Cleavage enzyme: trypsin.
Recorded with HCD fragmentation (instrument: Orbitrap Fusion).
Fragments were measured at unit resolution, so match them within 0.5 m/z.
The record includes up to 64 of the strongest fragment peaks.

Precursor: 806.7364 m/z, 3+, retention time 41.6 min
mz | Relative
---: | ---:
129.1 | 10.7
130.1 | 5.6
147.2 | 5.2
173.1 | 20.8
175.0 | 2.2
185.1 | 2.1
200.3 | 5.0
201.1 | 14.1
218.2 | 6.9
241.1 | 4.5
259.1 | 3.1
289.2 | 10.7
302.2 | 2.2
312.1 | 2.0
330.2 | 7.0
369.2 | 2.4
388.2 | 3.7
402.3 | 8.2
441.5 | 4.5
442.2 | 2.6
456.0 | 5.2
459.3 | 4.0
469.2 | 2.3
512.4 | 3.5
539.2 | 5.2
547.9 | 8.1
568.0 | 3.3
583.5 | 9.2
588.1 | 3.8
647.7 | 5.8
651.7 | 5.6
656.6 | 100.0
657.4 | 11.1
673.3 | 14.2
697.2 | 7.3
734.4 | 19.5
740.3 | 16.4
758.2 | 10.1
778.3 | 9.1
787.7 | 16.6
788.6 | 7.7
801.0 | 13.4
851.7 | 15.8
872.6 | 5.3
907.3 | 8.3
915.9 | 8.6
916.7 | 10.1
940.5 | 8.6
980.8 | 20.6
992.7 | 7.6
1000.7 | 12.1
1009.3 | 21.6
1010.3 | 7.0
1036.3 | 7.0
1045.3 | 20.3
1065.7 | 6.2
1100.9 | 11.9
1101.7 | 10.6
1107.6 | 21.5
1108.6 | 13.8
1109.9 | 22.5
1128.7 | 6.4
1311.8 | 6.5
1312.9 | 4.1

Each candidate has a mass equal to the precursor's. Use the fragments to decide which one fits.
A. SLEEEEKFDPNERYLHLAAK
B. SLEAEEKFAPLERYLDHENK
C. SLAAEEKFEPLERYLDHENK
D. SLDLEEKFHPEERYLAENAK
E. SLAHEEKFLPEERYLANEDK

A; SLEEEEKFDPNERYLHLAAK. Matching b and y ions: 23 for A, 9 for B, 5 for C, 5 for D and 4 for E.

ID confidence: high
Peak annotations:
| m/z | ion |
|---|---|
| 656.6 | y(11)++ |
| 1109.9 | y(18)++ |
| 1009.3 | b(16)++ |
| 1107.6 | b(9)+ |
| 173.1 | a(2)+ |
| 980.8 | y(16)++ |
| 1045.3 | y(17)++ |
| 787.7 | y(13)++ |
| 740.3 | y(18)+++ |
| 851.7 | y(14)++ |
| 673.3 | b(16)+++ |
| 201.1 | b(2)+ |
| 1108.6 | b(9)+ 13C |
| 801.0 | precursor-H2O+++ |
| 129.1 | y(1)-H2O+ |
| 289.2 | y(3)+ |
| 758.2 | b(19)+++ |
| 915.9 | y(15)++ |
| 940.5 | b(15)++ |
| 402.3 | y(4)+ |
| 697.2 | y(17)+++ |
| 330.2 | b(3)+ |
| 218.2 | y(2)+ |
| 1311.8 | y(11)+ |
| 1065.7 | b(17)++ |
| 147.2 | y(1)+ |
| 200.3 | y(2)-H2O+ |
| 1312.9 | y(11)+ 13C |
| 459.3 | b(4)+ |
| 588.1 | b(5)+ |
| 302.2 | a(3)+ |
| 312.1 | b(3)-H2O+ |